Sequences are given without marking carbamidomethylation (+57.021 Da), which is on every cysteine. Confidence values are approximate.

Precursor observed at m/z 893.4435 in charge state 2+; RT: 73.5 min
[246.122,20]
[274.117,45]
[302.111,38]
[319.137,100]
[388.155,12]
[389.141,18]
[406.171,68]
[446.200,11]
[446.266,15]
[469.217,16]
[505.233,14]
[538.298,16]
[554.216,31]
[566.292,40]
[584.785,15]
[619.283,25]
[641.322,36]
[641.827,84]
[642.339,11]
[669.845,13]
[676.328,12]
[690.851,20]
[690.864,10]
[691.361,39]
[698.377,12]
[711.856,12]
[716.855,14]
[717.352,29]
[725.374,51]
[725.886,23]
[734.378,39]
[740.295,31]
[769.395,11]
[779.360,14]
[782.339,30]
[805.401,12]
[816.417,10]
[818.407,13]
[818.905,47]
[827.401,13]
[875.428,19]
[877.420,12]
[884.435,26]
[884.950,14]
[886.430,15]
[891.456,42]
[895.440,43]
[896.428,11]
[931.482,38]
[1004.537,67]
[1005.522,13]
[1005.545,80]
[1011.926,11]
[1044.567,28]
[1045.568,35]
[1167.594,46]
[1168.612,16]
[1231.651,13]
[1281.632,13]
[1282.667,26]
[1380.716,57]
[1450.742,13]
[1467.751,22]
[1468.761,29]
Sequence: LDSLHPDLIYNVSWN
Match probability: 0.99
Modifications: none
Calculated monoisotopic mass: 1784.8733 Da
Matched intensity: 62%
Backbone bonds with an ion: 8 of 14
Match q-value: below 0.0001
Observed mass: 1784.872 Da
Labelled peaks:
[246.122,20] = internal-SW-CO
[274.117,45] = internal-SW
[302.111,38] = y2-NH3
[319.137,100] = y2
[388.155,12] = y3-H2O
[389.141,18] = y3-NH3
[406.171,68] = y3
[446.200,11] = ?
[446.266,15] = ?
[469.217,16] = ?
[505.233,14] = y4
[538.298,16] = a5
[554.216,31] = ?
[566.292,40] = b5
[584.785,15] = ?
[619.283,25] = y5
[641.322,36] = b11²⁺
[641.827,84] = ?
[642.339,11] = ?
[669.845,13] = ?
[676.328,12] = ?
[690.851,20] = ?
[690.864,10] = b12²⁺
[691.361,39] = ?
[698.377,12] = ?
[711.856,12] = ?
[716.855,14] = ?
[717.352,29] = ?
[725.374,51] = b13-H2O²⁺
[725.886,23] = ?
[734.378,39] = b13²⁺
[740.295,31] = ?
[769.395,11] = ?
[779.360,14] = ?
[782.339,30] = y6
[805.401,12] = ?
[816.417,10] = ?
[818.407,13] = b14-H2O²⁺
[818.905,47] = b14-NH3²⁺
[827.401,13] = b14²⁺
[875.428,19] = ?
[877.420,12] = y7-H2O
[884.435,26] = prec-H2O²⁺
[884.950,14] = ?
[886.430,15] = ?
[891.456,42] = b8
[895.440,43] = y7
[896.428,11] = ?
[931.482,38] = ?
[1004.537,67] = b9
[1005.522,13] = ?
[1005.545,80] = b9 iso1
[1011.926,11] = ?
[1044.567,28] = ?
[1045.568,35] = ?
[1167.594,46] = b10
[1168.612,16] = ?
[1231.651,13] = ?
[1281.632,13] = b11
[1282.667,26] = ?
[1380.716,57] = b12
[1450.742,13] = b13-NH3
[1467.751,22] = b13
[1468.761,29] = b13 iso1

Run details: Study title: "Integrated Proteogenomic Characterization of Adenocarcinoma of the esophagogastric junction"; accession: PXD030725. Sample source (organism): Homo sapiens. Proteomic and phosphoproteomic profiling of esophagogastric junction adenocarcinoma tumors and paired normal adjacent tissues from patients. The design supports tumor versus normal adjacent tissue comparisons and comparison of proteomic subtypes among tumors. Proteins were subjected to digestion with trypsin. Instrument for these spectra: autoflex.